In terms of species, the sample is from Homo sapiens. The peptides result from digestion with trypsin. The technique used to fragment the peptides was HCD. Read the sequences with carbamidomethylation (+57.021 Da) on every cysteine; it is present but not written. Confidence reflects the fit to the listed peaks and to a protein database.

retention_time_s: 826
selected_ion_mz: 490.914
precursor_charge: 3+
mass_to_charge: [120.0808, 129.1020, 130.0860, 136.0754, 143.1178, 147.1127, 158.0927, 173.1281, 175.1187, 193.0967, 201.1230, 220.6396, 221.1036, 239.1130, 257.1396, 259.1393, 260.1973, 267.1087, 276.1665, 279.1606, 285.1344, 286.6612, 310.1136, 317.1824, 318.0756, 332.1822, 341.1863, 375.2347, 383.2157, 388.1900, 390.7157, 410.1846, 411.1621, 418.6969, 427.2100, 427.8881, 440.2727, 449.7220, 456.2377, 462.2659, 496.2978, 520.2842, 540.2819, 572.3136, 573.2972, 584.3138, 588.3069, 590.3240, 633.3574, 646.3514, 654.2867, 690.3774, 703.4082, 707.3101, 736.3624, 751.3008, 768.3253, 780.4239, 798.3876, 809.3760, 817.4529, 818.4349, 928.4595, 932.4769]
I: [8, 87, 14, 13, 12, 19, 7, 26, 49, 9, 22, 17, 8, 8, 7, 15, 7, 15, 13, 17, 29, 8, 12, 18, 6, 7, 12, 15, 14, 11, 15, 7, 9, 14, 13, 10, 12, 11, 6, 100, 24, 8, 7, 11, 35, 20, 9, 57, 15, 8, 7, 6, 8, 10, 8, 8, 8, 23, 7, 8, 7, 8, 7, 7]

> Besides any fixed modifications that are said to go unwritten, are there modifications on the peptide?
Yes. The peptide carries the following: carbamylation on the N-terminus.

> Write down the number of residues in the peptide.
12 amino acid residues.

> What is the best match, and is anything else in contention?
[+43.0058]-EHTKDNLQSVTR
Probability: 0.99

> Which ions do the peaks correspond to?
{"y1": 175.12, "y2": 276.17, "y3": 375.23, "y4": 462.27, "y5": 590.32, "y6": 703.41, "y7": 817.45, "y8": 932.48, "b2": 310.11, "b3": 411.16, "b5": 654.29, "b6": 768.33, "y1-NH3": 158.09, "y2-NH3": 259.14, "y5-H2O": 572.31, "y5-NH3": 573.30, "y5-H2O(2+)": 286.66, "b6-NH3": 751.30}